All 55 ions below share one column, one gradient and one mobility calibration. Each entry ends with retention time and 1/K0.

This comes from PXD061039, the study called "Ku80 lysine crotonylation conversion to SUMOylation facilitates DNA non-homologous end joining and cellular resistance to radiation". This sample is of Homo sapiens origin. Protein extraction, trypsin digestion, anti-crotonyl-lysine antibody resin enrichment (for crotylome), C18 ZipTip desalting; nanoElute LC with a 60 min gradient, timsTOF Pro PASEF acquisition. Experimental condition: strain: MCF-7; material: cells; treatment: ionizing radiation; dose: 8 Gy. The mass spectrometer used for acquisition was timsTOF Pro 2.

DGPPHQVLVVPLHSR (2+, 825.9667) RT 26.2 min; 1/K0 = 1.091
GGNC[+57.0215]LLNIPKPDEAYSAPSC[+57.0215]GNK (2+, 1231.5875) RT 39.5 min; 1/K0 = 1.258
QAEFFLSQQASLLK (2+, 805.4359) RT 59.1 min; 1/K0 = 1.117
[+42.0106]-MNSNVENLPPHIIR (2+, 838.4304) RT 47.3 min; 1/K0 = 1.108
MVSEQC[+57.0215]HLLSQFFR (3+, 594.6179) RT 53.4 min; 1/K0 = 0.830
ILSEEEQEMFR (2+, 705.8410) RT 34.8 min; 1/K0 = 0.995
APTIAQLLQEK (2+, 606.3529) RT 48.6 min; 1/K0 = 0.948
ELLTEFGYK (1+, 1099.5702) RT 41.6 min; 1/K0 = 1.204
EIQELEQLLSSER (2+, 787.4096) RT 61.0 min; 1/K0 = 1.055
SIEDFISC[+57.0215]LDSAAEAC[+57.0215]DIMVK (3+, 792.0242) RT 83.9 min; 1/K0 = 1.031
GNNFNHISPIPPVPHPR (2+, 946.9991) RT 28.5 min; 1/K0 = 1.178
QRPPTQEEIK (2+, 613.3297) RT 4.4 min; 1/K0 = 0.934
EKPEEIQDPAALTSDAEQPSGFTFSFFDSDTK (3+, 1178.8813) RT 75.3 min; 1/K0 = 1.106
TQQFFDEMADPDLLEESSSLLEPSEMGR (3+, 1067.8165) RT 83.0 min; 1/K0 = 1.097
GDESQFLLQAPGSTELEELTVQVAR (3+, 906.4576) RT 80.8 min; 1/K0 = 0.993
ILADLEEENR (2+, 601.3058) RT 22.5 min; 1/K0 = 0.914
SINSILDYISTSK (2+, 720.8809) RT 64.7 min; 1/K0 = 1.003
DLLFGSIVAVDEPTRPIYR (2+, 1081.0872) RT 71.2 min; 1/K0 = 1.329
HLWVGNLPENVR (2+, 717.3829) RT 34.1 min; 1/K0 = 1.009
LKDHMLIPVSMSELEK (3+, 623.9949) RT 44.7 min; 1/K0 = 0.869
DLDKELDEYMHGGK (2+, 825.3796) RT 37.5 min; 1/K0 = 1.105
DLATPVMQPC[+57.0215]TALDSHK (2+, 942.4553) RT 37.8 min; 1/K0 = 1.132
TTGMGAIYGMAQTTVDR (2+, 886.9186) RT 47.7 min; 1/K0 = 1.144
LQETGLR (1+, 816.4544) RT 5.8 min; 1/K0 = 1.144
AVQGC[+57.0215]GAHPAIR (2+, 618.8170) RT 5.1 min; 1/K0 = 0.955
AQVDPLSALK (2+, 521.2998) RT 36.8 min; 1/K0 = 0.865
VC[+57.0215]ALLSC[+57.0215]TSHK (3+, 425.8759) RT 9.3 min; 1/K0 = 0.761
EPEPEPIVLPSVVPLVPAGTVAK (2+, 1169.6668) RT 79.7 min; 1/K0 = 1.324
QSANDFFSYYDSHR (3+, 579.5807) RT 35.9 min; 1/K0 = 0.856
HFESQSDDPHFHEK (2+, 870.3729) RT 5.4 min; 1/K0 = 1.111
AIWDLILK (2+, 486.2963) RT 76.4 min; 1/K0 = 0.842
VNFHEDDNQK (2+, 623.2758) RT 0.6 min; 1/K0 = 0.918
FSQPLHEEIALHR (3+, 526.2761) RT 22.6 min; 1/K0 = 0.809
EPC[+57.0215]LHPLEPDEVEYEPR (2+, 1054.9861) RT 37.6 min; 1/K0 = 1.203
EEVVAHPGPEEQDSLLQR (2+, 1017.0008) RT 25.4 min; 1/K0 = 1.174
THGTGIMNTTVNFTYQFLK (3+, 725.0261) RT 64.0 min; 1/K0 = 0.903
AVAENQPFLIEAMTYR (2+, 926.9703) RT 64.2 min; 1/K0 = 1.140
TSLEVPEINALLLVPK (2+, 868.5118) RT 81.2 min; 1/K0 = 1.105
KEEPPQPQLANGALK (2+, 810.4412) RT 16.2 min; 1/K0 = 1.049
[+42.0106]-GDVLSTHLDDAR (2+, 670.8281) RT 34.3 min; 1/K0 = 1.000
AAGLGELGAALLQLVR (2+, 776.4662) RT 87.4 min; 1/K0 = 1.053
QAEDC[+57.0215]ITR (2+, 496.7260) RT 3.2 min; 1/K0 = 0.825
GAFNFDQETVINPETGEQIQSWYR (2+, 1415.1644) RT 72.7 min; 1/K0 = 1.347
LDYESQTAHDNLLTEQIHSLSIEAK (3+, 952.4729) RT 53.9 min; 1/K0 = 1.137
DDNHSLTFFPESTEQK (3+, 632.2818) RT 38.4 min; 1/K0 = 0.869
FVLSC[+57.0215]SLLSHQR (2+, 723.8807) RT 35.9 min; 1/K0 = 1.064
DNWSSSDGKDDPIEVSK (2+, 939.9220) RT 21.7 min; 1/K0 = 1.121
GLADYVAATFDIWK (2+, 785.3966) RT 85.2 min; 1/K0 = 1.050
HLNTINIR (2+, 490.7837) RT 9.0 min; 1/K0 = 0.851
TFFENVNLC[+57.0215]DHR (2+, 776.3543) RT 33.8 min; 1/K0 = 1.089
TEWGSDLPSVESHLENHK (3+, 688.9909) RT 34.3 min; 1/K0 = 0.883
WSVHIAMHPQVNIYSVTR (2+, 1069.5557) RT 48.1 min; 1/K0 = 1.266
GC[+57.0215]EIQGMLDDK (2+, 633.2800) RT 25.8 min; 1/K0 = 0.945
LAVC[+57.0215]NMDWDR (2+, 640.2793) RT 34.3 min; 1/K0 = 0.936
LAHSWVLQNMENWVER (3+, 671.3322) RT 62.6 min; 1/K0 = 0.885